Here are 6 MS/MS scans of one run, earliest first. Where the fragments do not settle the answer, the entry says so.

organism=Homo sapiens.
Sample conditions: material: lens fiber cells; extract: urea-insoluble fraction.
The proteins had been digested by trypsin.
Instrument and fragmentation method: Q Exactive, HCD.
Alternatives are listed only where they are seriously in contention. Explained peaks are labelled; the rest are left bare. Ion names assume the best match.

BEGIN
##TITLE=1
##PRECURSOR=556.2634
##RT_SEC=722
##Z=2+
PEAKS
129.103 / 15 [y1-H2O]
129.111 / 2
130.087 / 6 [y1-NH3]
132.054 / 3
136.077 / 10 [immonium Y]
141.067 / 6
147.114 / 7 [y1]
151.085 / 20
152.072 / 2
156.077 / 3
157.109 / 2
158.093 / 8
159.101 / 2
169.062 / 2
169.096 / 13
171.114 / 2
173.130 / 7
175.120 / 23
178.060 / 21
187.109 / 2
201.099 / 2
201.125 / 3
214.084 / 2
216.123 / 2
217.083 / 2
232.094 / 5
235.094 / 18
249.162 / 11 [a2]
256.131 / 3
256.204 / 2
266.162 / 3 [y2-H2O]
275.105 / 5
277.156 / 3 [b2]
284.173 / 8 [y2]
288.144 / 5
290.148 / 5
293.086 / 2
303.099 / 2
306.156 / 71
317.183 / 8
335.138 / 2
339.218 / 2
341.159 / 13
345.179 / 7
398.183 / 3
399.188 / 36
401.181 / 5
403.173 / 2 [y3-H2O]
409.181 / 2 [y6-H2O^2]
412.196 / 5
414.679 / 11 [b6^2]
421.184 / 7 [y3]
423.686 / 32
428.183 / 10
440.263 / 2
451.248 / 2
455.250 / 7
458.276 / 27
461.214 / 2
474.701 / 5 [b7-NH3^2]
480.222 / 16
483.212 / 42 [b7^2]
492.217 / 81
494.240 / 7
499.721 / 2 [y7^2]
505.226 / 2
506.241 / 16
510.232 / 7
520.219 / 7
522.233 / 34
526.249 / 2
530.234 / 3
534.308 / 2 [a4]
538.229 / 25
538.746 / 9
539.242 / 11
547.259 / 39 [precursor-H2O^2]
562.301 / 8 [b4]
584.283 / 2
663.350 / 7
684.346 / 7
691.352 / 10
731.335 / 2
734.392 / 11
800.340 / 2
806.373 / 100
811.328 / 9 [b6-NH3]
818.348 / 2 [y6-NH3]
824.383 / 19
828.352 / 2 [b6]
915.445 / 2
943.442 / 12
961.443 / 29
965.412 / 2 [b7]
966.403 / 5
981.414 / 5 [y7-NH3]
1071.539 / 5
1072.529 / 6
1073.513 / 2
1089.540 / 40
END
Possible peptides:
  LYEREDHK, carrying a sodium ion in place of a proton (+21.982 Da) at an undetermined site, 0.75
  something unlisted, 0.25

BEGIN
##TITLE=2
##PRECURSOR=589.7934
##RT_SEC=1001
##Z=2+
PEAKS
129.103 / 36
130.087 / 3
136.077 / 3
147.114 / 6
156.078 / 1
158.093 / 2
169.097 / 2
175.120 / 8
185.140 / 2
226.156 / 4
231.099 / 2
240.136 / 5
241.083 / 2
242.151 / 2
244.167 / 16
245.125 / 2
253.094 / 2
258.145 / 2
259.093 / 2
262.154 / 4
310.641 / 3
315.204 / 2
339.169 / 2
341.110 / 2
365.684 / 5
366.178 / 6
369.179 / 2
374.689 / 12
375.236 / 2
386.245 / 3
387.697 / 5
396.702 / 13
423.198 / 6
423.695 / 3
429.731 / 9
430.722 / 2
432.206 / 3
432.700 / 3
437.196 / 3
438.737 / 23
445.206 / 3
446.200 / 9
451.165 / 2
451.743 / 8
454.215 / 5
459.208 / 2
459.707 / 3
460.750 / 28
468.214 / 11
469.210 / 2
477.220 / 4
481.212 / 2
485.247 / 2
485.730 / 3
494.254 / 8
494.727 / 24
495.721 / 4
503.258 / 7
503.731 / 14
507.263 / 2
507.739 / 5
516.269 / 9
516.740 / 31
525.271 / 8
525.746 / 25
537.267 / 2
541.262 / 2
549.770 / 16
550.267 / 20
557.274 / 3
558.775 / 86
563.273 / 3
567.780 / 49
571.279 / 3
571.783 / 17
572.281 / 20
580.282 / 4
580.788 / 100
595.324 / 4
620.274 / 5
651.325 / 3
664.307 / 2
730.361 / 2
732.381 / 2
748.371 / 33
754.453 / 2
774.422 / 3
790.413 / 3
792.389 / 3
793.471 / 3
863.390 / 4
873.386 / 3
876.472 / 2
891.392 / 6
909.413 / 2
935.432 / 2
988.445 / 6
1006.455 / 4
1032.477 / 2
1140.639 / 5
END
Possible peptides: unassigned

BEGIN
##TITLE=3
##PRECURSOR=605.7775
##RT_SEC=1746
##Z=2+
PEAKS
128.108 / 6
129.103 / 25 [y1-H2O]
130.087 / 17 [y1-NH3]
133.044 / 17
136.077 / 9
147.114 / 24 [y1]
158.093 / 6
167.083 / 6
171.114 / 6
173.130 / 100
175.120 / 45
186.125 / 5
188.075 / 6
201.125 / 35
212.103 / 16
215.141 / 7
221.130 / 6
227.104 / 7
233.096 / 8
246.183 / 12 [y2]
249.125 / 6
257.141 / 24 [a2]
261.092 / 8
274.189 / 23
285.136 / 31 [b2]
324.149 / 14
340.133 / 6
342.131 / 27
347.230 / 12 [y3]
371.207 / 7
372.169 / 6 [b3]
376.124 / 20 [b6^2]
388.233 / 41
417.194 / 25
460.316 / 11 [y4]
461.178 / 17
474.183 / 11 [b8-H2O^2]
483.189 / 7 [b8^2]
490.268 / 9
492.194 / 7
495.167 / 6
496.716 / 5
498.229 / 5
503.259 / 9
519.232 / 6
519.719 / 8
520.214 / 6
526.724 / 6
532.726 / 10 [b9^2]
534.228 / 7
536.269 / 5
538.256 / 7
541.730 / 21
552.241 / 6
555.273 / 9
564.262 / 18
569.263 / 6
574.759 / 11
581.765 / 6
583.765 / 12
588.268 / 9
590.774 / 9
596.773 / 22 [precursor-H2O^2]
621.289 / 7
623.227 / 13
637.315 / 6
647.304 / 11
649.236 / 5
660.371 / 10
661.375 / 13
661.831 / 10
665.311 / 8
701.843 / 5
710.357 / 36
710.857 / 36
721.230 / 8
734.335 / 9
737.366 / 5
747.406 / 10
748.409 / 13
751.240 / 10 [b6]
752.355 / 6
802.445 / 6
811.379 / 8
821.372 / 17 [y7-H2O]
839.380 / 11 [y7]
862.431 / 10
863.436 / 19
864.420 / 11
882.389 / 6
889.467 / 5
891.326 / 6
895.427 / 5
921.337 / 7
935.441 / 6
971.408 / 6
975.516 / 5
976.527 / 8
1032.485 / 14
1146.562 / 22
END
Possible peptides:
  HFSPEDLTVK + a calcium ion in place of two protons (+37.947 Da) (site open), 0.90
Species: Homo sapiens

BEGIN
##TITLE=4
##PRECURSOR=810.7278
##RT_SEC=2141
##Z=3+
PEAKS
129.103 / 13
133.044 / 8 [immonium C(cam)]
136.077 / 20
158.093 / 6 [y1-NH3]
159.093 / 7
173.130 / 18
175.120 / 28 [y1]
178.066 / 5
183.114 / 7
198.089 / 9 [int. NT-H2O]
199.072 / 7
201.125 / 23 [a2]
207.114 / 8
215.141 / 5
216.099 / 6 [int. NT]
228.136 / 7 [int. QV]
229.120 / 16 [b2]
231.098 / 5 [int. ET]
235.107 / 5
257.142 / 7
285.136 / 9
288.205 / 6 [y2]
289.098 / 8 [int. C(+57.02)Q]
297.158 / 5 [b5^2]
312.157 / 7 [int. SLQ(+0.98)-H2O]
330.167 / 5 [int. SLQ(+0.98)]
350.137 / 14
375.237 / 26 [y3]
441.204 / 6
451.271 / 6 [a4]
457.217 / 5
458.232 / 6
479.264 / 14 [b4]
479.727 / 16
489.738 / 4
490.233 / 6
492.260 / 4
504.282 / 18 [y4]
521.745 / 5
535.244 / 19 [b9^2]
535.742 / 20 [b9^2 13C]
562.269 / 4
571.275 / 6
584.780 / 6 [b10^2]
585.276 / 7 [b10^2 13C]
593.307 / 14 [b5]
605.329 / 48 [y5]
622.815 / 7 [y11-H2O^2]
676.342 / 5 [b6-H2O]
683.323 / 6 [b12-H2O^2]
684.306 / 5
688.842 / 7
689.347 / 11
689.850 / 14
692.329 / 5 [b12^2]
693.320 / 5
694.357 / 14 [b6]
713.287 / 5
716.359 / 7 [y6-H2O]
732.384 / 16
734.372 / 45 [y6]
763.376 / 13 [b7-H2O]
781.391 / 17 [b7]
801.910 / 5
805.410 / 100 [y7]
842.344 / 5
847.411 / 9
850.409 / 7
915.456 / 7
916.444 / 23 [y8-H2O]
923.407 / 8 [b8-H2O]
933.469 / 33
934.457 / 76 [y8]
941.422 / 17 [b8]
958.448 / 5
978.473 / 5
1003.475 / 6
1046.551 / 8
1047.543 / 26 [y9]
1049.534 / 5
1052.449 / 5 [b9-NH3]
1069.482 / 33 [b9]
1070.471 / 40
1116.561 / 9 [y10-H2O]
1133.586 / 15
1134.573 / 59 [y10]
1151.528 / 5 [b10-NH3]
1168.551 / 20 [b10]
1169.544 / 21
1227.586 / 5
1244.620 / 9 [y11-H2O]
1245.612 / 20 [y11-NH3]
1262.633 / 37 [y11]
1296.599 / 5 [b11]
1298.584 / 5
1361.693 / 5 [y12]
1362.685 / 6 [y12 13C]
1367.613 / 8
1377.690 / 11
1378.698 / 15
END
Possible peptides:
  VELHNTSC(+57.02)QVQSLQ(+0.98)AETESLR, 0.85
  something unlisted, 0.15
Precursor error: +5.1 ppm | Bond coverage: 18 of 20 | Species: Homo sapiens | Order not shown by the fragments: V1-E2, L3-H4

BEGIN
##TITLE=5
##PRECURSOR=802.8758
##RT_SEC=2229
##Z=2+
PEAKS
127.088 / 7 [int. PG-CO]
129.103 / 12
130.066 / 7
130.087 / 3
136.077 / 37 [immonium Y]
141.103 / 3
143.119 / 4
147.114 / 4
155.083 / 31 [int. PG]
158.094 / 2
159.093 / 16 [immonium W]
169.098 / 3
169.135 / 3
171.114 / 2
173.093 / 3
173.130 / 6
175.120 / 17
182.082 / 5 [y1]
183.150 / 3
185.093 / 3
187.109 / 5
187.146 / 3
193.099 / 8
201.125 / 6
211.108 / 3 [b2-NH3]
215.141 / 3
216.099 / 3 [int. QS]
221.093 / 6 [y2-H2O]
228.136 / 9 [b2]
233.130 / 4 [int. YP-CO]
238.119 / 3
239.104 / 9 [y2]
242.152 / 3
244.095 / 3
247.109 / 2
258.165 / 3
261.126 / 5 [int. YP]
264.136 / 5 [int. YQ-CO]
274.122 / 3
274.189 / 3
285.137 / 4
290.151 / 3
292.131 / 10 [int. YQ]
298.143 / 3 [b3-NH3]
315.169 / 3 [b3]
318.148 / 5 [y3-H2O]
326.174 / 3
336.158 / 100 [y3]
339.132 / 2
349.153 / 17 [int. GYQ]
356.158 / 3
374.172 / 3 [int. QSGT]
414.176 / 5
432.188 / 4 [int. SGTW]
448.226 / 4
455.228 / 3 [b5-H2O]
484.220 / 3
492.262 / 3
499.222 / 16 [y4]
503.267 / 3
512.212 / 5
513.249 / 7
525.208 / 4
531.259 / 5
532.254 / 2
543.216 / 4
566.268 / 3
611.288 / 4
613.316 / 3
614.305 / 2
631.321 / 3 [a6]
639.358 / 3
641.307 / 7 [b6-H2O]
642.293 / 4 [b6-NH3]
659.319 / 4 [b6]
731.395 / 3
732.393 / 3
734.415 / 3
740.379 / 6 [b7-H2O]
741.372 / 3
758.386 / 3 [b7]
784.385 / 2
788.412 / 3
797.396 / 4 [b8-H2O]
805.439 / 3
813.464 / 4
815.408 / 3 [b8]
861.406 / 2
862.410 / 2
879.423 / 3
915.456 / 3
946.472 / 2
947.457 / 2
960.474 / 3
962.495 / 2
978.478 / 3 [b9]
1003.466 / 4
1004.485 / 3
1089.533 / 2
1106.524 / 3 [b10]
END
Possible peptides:
  VQSGTWVGYQYPGY, 0.99
Precursor error: +3.9 ppm | Bond coverage: 10 of 13 | Species: Homo sapiens | Cleavage: one end was not made by the enzyme | Order not shown by the fragments: V1-Q2, G4-W6

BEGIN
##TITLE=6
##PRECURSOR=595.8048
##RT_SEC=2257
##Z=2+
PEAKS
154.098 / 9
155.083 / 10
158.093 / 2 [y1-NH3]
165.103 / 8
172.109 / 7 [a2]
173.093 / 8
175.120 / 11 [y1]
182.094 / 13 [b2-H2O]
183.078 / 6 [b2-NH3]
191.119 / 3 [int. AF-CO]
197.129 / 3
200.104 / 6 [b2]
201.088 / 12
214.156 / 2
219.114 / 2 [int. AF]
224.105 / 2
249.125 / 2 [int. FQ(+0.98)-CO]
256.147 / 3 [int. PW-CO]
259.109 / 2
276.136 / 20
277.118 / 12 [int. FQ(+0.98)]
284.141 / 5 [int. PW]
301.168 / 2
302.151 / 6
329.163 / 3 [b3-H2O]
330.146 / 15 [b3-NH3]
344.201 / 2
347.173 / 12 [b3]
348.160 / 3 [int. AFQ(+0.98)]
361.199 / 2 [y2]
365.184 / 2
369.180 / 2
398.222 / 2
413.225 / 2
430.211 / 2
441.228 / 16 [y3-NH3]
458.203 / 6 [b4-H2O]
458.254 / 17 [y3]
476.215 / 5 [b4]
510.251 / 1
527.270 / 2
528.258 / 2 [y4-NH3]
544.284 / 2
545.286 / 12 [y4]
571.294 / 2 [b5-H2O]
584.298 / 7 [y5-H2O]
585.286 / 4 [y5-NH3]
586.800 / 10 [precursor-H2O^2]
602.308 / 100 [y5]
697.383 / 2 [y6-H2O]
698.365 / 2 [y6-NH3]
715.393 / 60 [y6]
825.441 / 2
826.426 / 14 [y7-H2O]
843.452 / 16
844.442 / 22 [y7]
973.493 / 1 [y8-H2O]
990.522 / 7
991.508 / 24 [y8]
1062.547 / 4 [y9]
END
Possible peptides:
  QAFQ(+0.98)IGSPWR, 0.70
  Q(+0.98)AFQIGSPWR, 0.25
The fragments leave the site open.
Species: Homo sapiens